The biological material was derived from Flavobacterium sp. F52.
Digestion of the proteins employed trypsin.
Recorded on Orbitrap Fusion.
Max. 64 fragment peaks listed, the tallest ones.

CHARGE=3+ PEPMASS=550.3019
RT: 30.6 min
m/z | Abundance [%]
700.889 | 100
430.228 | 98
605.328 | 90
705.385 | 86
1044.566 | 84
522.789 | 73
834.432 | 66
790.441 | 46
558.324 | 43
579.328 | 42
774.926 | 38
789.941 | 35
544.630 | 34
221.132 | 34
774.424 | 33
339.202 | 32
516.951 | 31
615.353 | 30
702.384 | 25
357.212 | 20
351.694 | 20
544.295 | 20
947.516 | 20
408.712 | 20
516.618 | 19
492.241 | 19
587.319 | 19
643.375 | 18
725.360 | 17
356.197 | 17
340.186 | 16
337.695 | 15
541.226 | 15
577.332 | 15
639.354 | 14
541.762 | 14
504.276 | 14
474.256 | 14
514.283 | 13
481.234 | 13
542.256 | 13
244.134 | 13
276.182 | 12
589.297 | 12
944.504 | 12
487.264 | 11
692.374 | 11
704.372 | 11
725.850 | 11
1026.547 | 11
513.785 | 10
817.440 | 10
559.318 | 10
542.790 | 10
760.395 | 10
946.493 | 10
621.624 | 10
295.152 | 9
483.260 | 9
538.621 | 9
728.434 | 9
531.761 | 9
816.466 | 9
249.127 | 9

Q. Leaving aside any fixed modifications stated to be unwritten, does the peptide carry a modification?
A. No, there is none to report.

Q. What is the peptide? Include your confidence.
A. TFDKLPLEFKPGEK [secure, 99%]

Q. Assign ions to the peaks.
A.
340.186 internal-PLE
351.694 b6(2+)
357.212 internal-DKL
408.712 y7-18(2+)
430.228 y4
474.256 y8(2+)
492.241 b4
504.276 internal-FDKL
513.785 y9-18(2+)
514.283 y9-18(2+)+i
516.618 y13(3+)
516.951 y13(3+)+i
522.789 y9(2+)
544.295 precursor-18(3+)
544.630 precursor-17(3+)
558.324 y5
577.332 a5
579.328 y10(2+)
587.319 b5-18
605.328 b5
643.375 y11(2+)
692.374 y12-17(2+)
700.889 y12(2+)
702.384 b6
705.385 y6
774.424 y13(2+)
774.926 y13(2+)+i
834.432 y7
944.504 b8
947.516 y8
1026.547 y9-18
1044.566 y9